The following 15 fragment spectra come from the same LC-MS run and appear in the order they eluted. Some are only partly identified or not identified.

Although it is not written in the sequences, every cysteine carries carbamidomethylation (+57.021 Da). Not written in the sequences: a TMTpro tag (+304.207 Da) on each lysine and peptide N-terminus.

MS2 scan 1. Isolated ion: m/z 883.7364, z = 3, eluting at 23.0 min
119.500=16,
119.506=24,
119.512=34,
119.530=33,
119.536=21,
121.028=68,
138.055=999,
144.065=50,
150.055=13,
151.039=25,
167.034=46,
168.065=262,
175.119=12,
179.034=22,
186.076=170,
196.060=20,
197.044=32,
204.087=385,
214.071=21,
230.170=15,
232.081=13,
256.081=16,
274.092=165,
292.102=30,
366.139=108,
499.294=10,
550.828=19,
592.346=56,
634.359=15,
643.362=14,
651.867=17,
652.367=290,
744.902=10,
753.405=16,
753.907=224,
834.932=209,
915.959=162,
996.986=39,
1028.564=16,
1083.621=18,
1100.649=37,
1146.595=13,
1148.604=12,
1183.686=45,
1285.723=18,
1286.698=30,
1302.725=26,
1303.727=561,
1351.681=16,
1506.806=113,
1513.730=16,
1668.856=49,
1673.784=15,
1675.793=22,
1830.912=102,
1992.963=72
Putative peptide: GHVN[+1548.5448]ITR - 0.90
Modified residues: an N-glycan of composition HexNAc3Hex4NeuAc1 on N4
Backbone bonds with an ion: 2 of 6
Neutral mass: 2648.187 Da
Order taken from the database: G1-H2, V3-T6
Fragment ions: 138.06: HexNAc fragment oxonium; 1303.73: Y1; 204.09: HexNAc oxonium; 652.37: Y1(2+); 168.07: HexNAc-2H2O oxonium; 753.91: Y2(2+); 834.93: Y3(2+); 186.08: HexNAc-H2O oxonium; 274.09: NeuAc-H2O oxonium; 915.96: Y4(2+); 1506.81: Y2; 366.14: HexHexNAc oxonium; 1830.91: Y4; 1992.96: Y5; 144.07: HexNAc fragment oxonium; 1668.86: Y3; 996.99: Y5(2+); 1100.65: Y0; 292.10: NeuAc oxonium; 550.83: Y0(2+); 175.12: y1; 499.29: b2

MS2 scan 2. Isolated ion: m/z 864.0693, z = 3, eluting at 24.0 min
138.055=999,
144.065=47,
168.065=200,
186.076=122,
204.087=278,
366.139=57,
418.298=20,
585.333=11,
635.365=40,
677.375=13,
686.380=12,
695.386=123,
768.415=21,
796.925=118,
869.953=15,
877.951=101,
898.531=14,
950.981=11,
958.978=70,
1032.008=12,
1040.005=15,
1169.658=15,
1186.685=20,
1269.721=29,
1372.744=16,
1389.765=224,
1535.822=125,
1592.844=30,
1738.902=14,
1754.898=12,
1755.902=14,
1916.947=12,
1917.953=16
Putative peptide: ITLHEN[+1403.5073]R - 0.90
Modified residues: an N-glycan of composition HexNAc3Hex4Fuc1 on N6
Backbone bonds with an ion: 2 of 6
Neutral mass: 2589.186 Da
Order taken from the database: T2-E5, N6-R7
Fragment ions: 138.06: HexNAc fragment oxonium; 204.09: HexNAc oxonium; 1389.77: Y1; 168.07: HexNAc-2H2O oxonium; 1535.82: Y1+Fuc; 695.39: Y1(2+); 186.08: HexNAc-H2O oxonium; 796.93: Y2(2+); 877.95: Y3(2+); 958.98: Y4(2+); 366.14: HexHexNAc oxonium; 144.07: HexNAc fragment oxonium; 1592.84: Y2; 768.42: Y1+Fuc(2+); 1186.69: Y0; 418.30: b1; 1917.95: Y4 iso1; 869.95: Y2+Fuc(2+); 1040.01: Y5(2+); 898.53: b5; 1755.90: Y3 iso1; 1738.90: Y2+Fuc; 1916.95: Y4; 1754.90: Y3

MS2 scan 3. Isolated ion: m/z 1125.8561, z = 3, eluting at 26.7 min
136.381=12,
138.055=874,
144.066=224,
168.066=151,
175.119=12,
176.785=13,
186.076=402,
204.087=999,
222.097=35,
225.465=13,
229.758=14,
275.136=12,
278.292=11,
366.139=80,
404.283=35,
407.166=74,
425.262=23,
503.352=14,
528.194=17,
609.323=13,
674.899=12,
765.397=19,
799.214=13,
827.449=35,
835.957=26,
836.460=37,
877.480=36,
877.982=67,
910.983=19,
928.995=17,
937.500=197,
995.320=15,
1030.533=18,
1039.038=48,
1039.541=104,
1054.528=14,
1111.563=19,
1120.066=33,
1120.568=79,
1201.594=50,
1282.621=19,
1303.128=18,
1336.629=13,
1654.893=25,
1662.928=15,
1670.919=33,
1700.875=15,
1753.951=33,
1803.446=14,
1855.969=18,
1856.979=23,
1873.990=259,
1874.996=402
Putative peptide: VVN[+1704.6347]STTGPGEHLR - 0.90
Modified residues: an N-glycan of composition HexNAc6Hex3 on N3
Backbone bonds with an ion: 6 of 12
Neutral mass: 3374.546 Da
Order taken from the database: S4-T6, G7-E10, H11-L12
Fragment ions: 204.09: HexNAc oxonium; 138.06: HexNAc fragment oxonium; 1875.00: Y1 iso1; 186.08: HexNAc-H2O oxonium; 1873.99: Y1; 144.07: HexNAc fragment oxonium; 937.50: Y1(2+); 168.07: HexNAc-2H2O oxonium; 1039.54: Y2(2+) iso1; 366.14: HexHexNAc oxonium; 1120.57: Y3(2+) iso1; 1039.04: Y2(2+); 836.46: Y0(2+) iso1; 404.28: b1; 1670.92: Y0; 1120.07: Y3(2+); 835.96: Y0(2+); 425.26: y3; 765.40: y7; 528.19: Hex2HexNAc oxonium; 1054.53: y10; 503.35: b2; 175.12: y1

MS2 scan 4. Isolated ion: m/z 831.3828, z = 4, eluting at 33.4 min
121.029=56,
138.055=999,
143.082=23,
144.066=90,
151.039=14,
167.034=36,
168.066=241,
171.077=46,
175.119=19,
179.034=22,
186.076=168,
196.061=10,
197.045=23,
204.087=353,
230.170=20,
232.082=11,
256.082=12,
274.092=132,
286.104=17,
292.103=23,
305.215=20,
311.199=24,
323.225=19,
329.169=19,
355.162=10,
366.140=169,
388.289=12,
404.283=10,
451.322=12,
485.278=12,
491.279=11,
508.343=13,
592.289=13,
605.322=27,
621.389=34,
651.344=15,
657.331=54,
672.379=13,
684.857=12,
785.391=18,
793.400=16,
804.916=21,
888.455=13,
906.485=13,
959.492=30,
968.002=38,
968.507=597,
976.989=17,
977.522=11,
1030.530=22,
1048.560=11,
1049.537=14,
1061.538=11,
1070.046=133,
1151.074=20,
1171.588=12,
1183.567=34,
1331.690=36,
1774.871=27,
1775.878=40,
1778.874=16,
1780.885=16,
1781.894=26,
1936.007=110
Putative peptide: GQDSTIAASEQQVAAR, carrying O-linked sugar of composition HexNAc3Hex3NeuAc1 (+1386.492 Da) at an undetermined site - 0.90
Neutral mass: 3321.502 Da
Fragment ions: 138.06: HexNAc fragment oxonium; 968.51: Y0(2+); 204.09: HexNAc oxonium; 168.07: HexNAc-2H2O oxonium; 366.14: HexHexNAc oxonium; 186.08: HexNAc-H2O oxonium; 1070.05: Y1(2+); 274.09: NeuAc-H2O oxonium; 1936.01: Y0; 144.07: HexNAc fragment oxonium; 1331.69: y13; 959.49: y9; 605.32: b3; 292.10: NeuAc oxonium; 143.08: int. AA; 1030.53: y10; 305.22: whole tag; 175.12: y1; 793.40: b5; 888.46: y8; 906.49: b6; 672.38: y6; 1048.56: b8; 977.52: b7

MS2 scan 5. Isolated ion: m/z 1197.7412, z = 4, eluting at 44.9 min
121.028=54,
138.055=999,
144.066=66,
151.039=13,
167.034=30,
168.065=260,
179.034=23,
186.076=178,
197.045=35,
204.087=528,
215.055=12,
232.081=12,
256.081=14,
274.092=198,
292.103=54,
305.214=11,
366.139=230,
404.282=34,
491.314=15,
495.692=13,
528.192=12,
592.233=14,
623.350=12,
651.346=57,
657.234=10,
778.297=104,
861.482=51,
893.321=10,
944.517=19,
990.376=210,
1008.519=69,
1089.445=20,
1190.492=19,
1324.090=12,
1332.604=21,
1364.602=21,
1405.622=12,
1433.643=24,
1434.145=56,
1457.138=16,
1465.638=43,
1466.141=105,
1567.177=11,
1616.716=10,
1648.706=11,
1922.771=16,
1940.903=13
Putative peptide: VSCPIM[+15.9949]PCSNATVPDGECCPR with an N-glycan of about 2061 Da, composition not settled - 0.90
Neutral mass: 4786.936 Da
Fragment ions: 138.06: HexNAc fragment oxonium; 204.09: HexNAc oxonium; 168.07: HexNAc-2H2O oxonium; 366.14: HexHexNAc oxonium; 990.38: y8; 186.08: HexNAc-H2O oxonium; 1466.14: Y1(2+) iso1; 778.30: y6; 1008.52: b6; 144.07: HexNAc fragment oxonium; 651.35: b3; 861.48: b5; 1465.64: Y1(2+); 404.28: b1; 1089.45: y9; 1190.49: y10; 944.52: b6-CH4SO; 491.31: b2; 592.23: y4; 495.69: y8(2+); 528.19: Hex2HexNAc oxonium; 623.35: a3; 305.21: whole tag; 1567.18: Y2(2+); 893.32: y7

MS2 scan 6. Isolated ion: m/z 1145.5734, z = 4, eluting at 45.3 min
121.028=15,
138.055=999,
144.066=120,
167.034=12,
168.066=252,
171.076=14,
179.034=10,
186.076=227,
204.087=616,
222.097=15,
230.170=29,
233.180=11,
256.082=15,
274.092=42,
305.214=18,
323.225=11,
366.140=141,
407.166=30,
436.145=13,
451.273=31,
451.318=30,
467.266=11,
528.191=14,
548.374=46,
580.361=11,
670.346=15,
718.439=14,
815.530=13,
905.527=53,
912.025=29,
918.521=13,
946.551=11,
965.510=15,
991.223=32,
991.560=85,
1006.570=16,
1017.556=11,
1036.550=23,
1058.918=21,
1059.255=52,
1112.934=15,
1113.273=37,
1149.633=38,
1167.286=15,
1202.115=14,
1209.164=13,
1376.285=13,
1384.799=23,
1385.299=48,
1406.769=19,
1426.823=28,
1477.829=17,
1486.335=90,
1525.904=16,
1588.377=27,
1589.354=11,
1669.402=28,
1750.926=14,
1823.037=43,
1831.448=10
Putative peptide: NETLALPAESKTPEVEK plus an N-glycan near 1810 Da; its composition is open, taking the precursor as the M+1 isotope peak - 0.90
Neutral mass: 4578.264 Da
Fragment ions: 138.06: HexNAc fragment oxonium; 204.09: HexNAc oxonium; 168.07: HexNAc-2H2O oxonium; 186.08: HexNAc-H2O oxonium; 366.14: HexHexNAc oxonium; 144.07: HexNAc fragment oxonium; 1486.34: Y1(2+); 991.56: Y1(3+) iso1; 905.53: y5; 1059.26: Y2(3+) iso1; 1385.30: Y0(2+) iso1; 1823.04: y11; 1113.27: Y3(3+) iso1; 991.22: Y1(3+); 451.32: y1; 912.03: y11(2+); 1384.80: Y0(2+); 1058.92: Y2(3+); 305.21: whole tag; 1525.90: y8; 1006.57: y6; 1112.93: Y3(3+); 528.19: Hex2HexNAc oxonium; 718.44: int. SKTP; 918.52: int. PAESKT; 946.55: b6; 580.36: y2

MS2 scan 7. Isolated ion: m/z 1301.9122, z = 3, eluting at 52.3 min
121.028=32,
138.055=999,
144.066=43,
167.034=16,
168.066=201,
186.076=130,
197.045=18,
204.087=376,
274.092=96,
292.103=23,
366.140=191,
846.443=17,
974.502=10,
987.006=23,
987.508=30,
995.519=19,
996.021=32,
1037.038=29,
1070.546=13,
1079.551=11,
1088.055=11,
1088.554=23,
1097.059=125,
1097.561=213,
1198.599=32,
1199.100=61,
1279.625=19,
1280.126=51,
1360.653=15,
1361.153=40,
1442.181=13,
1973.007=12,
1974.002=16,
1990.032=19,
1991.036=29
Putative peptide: no confident match
Neutral mass: 3902.715 Da

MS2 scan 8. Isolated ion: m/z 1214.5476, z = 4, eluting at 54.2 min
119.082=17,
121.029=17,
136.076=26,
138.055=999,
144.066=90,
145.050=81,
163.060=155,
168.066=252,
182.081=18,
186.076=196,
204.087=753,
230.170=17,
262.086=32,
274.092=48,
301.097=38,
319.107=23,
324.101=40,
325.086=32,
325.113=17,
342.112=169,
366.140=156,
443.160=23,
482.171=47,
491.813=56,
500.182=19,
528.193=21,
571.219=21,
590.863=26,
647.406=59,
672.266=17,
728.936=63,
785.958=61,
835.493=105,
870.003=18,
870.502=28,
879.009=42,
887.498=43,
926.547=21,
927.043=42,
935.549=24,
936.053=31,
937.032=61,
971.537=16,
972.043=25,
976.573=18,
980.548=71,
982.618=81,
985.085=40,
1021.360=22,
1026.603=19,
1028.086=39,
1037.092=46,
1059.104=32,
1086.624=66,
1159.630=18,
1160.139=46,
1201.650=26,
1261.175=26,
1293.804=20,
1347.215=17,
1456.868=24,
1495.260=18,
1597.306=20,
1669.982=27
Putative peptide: no peptide assigned
Neutral mass: 4854.161 Da

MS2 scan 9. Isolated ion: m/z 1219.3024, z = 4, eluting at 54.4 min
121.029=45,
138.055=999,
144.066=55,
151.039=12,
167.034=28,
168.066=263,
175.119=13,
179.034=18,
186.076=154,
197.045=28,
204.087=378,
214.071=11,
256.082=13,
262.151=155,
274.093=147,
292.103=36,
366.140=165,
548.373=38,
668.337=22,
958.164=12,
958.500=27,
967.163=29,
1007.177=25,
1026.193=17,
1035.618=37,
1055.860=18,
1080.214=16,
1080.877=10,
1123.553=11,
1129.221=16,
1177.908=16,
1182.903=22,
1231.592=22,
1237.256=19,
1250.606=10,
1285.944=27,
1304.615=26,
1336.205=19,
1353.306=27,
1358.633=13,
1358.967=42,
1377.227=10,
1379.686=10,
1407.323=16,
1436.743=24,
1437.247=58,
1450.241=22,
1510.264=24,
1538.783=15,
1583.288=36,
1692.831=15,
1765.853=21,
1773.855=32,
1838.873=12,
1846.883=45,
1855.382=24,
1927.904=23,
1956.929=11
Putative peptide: no reliable match
Neutral mass: 4873.180 Da

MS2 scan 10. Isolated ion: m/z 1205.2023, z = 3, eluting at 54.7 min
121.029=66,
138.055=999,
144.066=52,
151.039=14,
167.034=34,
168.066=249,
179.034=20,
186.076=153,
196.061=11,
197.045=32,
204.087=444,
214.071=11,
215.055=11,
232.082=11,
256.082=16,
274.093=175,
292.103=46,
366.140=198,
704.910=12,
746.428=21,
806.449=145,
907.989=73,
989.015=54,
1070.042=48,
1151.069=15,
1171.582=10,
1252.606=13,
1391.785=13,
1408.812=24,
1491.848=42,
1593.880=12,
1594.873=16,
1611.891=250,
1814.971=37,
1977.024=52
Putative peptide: no peptide assigned
Neutral mass: 3612.585 Da

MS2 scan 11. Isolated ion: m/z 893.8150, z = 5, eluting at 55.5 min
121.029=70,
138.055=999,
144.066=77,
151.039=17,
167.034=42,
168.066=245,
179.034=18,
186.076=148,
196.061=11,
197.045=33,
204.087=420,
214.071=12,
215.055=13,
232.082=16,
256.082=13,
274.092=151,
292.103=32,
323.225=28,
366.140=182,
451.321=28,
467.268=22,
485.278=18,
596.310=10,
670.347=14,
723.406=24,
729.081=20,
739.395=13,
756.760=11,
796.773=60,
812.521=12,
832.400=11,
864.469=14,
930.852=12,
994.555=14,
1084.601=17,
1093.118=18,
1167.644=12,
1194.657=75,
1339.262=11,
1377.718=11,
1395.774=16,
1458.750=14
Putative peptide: TFADLAAHN[+2278.8092]QTFLK via the M+1 peak - 0.90
Modified residues: an N-glycan of composition HexNAc5Hex6NeuAc1 on N9
Backbone bonds with an ion: 4 of 13
Neutral mass: 4464.039 Da (M+1 peak)
Order taken from the database: T1-D4, L5-A7, H8-Q10, T11-L13
Fragment ions: 138.06: HexNAc fragment oxonium; 204.09: HexNAc oxonium; 168.07: HexNAc-2H2O oxonium; 366.14: HexHexNAc oxonium; 274.09: NeuAc-H2O oxonium; 186.08: HexNAc-H2O oxonium; 144.07: HexNAc fragment oxonium; 1194.66: Y1(2+); 796.77: Y1(3+); 292.10: NeuAc oxonium; 451.32: y1; 729.08: Y0(3+); 1093.12: Y0(2+); 864.47: Y2(3+); 994.56: b7; 739.40: b4; 812.52: y4

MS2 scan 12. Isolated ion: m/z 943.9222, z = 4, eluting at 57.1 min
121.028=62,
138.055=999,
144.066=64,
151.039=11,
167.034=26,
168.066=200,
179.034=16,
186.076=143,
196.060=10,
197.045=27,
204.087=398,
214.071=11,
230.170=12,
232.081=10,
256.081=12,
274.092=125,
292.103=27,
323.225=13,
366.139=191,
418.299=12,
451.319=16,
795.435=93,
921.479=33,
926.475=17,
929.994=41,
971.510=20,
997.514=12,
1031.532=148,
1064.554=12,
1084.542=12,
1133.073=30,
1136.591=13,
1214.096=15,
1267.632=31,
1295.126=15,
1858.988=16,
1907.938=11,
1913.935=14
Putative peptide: LGN[+1913.6770]WSAMPSCK - 0.90
Modified residues: an N-glycan of composition HexNAc4Hex5NeuAc1 on N3
Backbone bonds with an ion: 6 of 10
Neutral mass: 3771.660 Da
Order taken from the database: G2-W4, P8-C10
Fragment ions: 138.06: HexNAc fragment oxonium; 204.09: HexNAc oxonium; 168.07: HexNAc-2H2O oxonium; 366.14: HexHexNAc oxonium; 1031.53: Y1(2+); 186.08: HexNAc-H2O oxonium; 274.09: NeuAc-H2O oxonium; 795.44: y4; 144.07: HexNAc fragment oxonium; 929.99: Y0(2+); 1133.07: Y2(2+); 292.10: NeuAc oxonium; 926.48: y5; 1858.99: Y0; 451.32: y1; 1295.13: Y4(2+); 1214.10: Y3(2+); 1064.55: b7; 418.30: b1; 997.51: y6; 1084.54: y7

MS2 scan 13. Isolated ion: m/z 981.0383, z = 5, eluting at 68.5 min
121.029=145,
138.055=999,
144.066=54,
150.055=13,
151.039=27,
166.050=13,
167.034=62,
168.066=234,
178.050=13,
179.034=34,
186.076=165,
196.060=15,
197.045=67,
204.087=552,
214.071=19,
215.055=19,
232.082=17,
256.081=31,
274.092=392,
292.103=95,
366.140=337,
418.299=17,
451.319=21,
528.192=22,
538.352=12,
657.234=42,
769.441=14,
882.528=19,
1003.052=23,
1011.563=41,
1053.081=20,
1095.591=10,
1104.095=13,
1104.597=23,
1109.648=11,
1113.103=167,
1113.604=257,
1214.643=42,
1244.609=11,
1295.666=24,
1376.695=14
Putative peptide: ITYSIVQTNCSK with an N-glycan of about 2879 Da, composition not settled - 0.90
Neutral mass: 4900.155 Da
Fragment ions: 138.06: HexNAc fragment oxonium; 204.09: HexNAc oxonium; 274.09: NeuAc-H2O oxonium; 366.14: HexHexNAc oxonium; 1113.60: Y1(2+) iso1; 168.07: HexNAc-2H2O oxonium; 1113.10: Y1(2+); 186.08: HexNAc-H2O oxonium; 292.10: NeuAc oxonium; 144.07: HexNAc fragment oxonium; 657.23: HexHexNAcNeuAc oxonium; 1214.64: Y2(2+); 1011.56: Y0(2+); 1295.67: Y3(2+); 528.19: Hex2HexNAc oxonium; 451.32: y1; 882.53: b5; 418.30: b1; 1376.70: Y4(2+); 769.44: b4; 538.35: y2; 1109.65: b7

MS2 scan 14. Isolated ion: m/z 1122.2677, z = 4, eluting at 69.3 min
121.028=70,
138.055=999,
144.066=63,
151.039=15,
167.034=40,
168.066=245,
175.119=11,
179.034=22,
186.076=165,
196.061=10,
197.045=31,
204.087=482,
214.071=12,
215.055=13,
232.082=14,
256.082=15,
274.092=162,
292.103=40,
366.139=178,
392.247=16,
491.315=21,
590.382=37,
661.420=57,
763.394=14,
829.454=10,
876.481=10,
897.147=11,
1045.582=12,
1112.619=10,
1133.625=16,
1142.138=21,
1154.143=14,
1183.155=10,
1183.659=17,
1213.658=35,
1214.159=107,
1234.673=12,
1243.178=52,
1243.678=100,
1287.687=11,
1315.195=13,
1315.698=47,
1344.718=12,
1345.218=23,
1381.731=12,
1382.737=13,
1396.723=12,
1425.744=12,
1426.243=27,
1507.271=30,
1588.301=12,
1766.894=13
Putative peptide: SVVAPATDGGLNLTSTFLR carrying about 2263 Da of N-glycan of unsettled composition - 0.90
Neutral mass: 4485.042 Da
Fragment ions: 138.06: HexNAc fragment oxonium; 204.09: HexNAc oxonium; 168.07: HexNAc-2H2O oxonium; 366.14: HexHexNAc oxonium; 186.08: HexNAc-H2O oxonium; 274.09: NeuAc-H2O oxonium; 144.07: HexNAc fragment oxonium; 661.42: b4; 292.10: NeuAc oxonium; 590.38: b3; 1213.66: Y1(2+); 491.32: b2; 392.25: b1; 1315.20: Y2(2+); 1045.58: b8; 175.12: y1

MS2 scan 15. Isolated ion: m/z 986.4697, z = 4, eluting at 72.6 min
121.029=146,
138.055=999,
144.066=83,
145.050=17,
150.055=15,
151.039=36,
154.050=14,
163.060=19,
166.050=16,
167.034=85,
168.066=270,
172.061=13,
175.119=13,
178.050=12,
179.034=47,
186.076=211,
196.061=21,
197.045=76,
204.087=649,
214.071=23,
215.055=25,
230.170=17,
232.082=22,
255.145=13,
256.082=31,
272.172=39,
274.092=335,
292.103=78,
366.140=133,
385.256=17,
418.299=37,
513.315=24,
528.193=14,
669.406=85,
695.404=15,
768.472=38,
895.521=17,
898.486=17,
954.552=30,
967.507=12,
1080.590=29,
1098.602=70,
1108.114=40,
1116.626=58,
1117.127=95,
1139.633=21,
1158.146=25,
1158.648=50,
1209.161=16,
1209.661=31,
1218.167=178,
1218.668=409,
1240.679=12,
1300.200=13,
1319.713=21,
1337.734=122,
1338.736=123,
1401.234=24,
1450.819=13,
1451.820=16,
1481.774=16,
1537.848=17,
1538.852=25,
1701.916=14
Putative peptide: LN[+1710.5977]YSLPTGQWVGVQLPR - 0.90
Modified residues: an N-glycan of composition HexNAc3Hex5NeuAc1 on N2
Backbone bonds with an ion: 13 of 16
Neutral mass: 3941.850 Da
Order taken from the database: N2-Y3, G8-Q9, G12-V13
Fragment ions: 138.06: HexNAc fragment oxonium; 204.09: HexNAc oxonium; 1218.67: Y1(2+) iso1; 274.09: NeuAc-H2O oxonium; 168.07: HexNAc-2H2O oxonium; 186.08: HexNAc-H2O oxonium; 1218.17: Y1(2+); 366.14: HexHexNAc oxonium; 1338.74: y12 iso1; 1337.73: y12; 1117.13: Y0(2+) iso1; 669.41: y6; 144.07: HexNAc fragment oxonium; 292.10: NeuAc oxonium; 1116.63: Y0(2+); 272.17: y2; 768.47: y7; 418.30: b1; 954.55: y8; 1538.85: y14 iso1; 513.32: y4; 1139.63: y10; 1319.71: y12-H2O; 1537.85: y14; 895.52: b5; 385.26: y3; 1451.82: y13 iso1; 695.40: b3; 1701.92: b13-H2O; 528.19: Hex2HexNAc oxonium; 175.12: y1; 255.15: y2-NH3; 1450.82: y13; 1240.68: y11

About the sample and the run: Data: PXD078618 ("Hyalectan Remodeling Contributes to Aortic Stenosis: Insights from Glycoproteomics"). The sample analysed here came from Homo sapiens. Guanidine HCl extracts of valve leaflets; reduction, alkylation, trypsin/LysC digestion, C18 cleanup, TMTpro 16plex labelling, HILIC-Z glycopeptide enrichment into 16 fractions; nanoLC C18 on Orbitrap Ascend with HCD-alt-EThcD. The sample: material: aortic valve leaflet; extract: guanidine HCl extract, glycopeptide enriched (HILIC-Z); multiplexed groups: control valve, noncalcified and calcified regions of diseased valve, pooled reference. Digested with trypsin. MS2 spectra: HCD, acquired on Orbitrap Ascend.